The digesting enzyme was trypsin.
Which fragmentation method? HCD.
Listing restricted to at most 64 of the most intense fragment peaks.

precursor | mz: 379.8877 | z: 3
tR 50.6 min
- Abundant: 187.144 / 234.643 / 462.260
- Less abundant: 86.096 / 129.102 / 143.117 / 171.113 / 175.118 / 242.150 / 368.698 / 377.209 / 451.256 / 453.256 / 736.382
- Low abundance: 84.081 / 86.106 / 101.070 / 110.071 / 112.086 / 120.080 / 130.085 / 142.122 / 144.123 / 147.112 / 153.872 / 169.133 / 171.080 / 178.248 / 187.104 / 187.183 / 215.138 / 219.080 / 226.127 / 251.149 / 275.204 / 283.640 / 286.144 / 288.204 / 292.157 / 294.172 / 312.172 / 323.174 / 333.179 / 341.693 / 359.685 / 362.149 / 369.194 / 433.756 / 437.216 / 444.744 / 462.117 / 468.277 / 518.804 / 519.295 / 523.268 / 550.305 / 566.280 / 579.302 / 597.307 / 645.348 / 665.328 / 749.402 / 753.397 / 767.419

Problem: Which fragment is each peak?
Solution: 187.144 (a2), 462.260 (y8(2+)), 234.643 (y3(2+)), 143.117 (internal IG-CO), 453.256 (y8-H2O(2+)), 175.118 (y1), 171.113 (internal IG), 86.096 (immonium L/I), 242.150 (internal GIA), 377.209 (y6(2+)), 451.256 (y3-NH3), 736.382 (y6-NH3), 368.698 (y6-NH3(2+)), 215.138 (b2), 468.277 (y3), 566.280 (y4-NH3), 433.756 (y7(2+)), 226.127 (y3-NH3(2+)), 110.071 (immonium H), 518.804 (y9(2+)), 333.179 (y5-NH3(2+)), 341.693 (y5(2+)), 292.157 (y4(2+)), 144.123 (internal IG-CO 13C), 283.640 (y4-NH3(2+)), 112.086 (immonium R-NH3)

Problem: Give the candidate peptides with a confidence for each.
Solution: TIGIAVDHRR [0.99]

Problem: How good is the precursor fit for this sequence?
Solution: With a calculated m/z of 379.8878, the error comes to -0.1 ppm.

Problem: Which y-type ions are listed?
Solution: y1, y3, y4, y5, y6, y7, y8 and y9.